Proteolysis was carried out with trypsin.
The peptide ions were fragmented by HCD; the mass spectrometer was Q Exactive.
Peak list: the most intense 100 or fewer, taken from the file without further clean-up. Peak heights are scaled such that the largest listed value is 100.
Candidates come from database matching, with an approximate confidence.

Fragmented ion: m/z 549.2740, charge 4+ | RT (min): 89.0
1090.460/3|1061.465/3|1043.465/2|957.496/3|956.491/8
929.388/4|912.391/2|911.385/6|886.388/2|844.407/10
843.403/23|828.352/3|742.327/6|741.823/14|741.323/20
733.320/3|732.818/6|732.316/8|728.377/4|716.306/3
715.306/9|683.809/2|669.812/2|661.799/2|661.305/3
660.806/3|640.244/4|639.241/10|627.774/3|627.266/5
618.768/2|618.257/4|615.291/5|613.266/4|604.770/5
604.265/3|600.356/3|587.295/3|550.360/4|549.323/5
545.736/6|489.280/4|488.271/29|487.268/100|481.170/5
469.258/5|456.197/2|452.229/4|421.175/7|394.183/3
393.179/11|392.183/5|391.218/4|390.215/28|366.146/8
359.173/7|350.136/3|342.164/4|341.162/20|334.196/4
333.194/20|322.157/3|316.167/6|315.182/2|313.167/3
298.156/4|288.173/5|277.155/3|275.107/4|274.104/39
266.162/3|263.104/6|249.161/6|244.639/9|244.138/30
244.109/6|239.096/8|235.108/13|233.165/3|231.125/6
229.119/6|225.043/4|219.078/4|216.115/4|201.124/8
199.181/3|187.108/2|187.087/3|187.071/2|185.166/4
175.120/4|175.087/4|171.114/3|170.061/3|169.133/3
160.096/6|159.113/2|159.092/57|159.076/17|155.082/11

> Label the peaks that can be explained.
y2 +WK at 333.194; y3 +G at 390.215; y4 +P at 487.268; y4(2+) at 244.138; y5 +L at 600.356; b2 +SA at 159.076; b3 +D at 274.104; b4 +F at 421.175; b5 +W(diox) at 639.241; b9 at 1090.460; b9(2+) at 545.736; b10(2+) +Y at 627.266; b11(2+) +L at 683.809; b12(2+) +D at 741.323; y2-H2O at 315.182; y2-NH3 at 316.167; y4-H2O at 469.258; b7-H2O at 886.388; b10-H2O(2+) at 618.257; b12-H2O(2+) at 732.316; a4 at 393.179; int. PG at 155.082; int. AD at 187.071; int. LD-CO at 201.124; int. GW-CO at 216.115; int. LD at 229.119; int. DF-CO at 235.108; int. GW at 244.109; int. YL-CO at 249.161; int. DF at 263.104; int. KH at 266.162; int. YL at 277.155; int. PGW at 341.162; int. GEY at 350.136; int. FW(diox) at 366.146; int. YLD at 392.183; int. KHGE at 452.229; Imm-W at 159.092; Imm-W iso1 at 160.096; y4(2+) iso1 at 244.639; b3 iso1 at 275.107; y2 iso1 at 334.196; int. PGW iso1 at 342.164; y3 iso1 at 391.218; a4 iso1 at 394.183; y4 iso1 at 488.271; b10(2+) iso1 at 627.774; b5 iso1 at 640.244; b12-H2O(2+) iso1 at 732.818; b12-H2O(2+) iso2 at 733.320; b12(2+) iso1 at 741.823; b12(2+) iso2 at 742.327

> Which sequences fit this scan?
SADFW(diox)KHGEYLDLLPGWK
P(correct): 90%